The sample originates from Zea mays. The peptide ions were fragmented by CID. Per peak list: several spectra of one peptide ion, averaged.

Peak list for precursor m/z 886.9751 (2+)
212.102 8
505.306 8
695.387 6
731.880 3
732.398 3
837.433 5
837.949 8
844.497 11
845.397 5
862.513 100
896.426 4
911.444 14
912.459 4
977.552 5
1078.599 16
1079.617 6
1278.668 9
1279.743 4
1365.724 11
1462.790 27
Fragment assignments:
ion	m/z
int(PN)	212.102
y(5)	505.306
b(7)	695.387
y(14)++	731.880
y(16)++	837.433
y(16)++ isotope	837.949
y(8)-H2O	844.497
y(8)	862.513
b(9)	911.444
b(9) isotope	912.459
y(9)	977.552
y(10)	1078.599
y(10) isotope	1079.617
y(12)	1278.668
y(13)	1365.724
y(14)	1462.790
Leading candidate: VPNPSSITDPFITGSLK [high, 99%]
Calculated mass: 1771.9356 Da | Explained intensity: 94% | Bonds covered: 8 of 16 | Order not fixed by the main ion series: P2-N3, S6-I7, P10-I12, T13-K17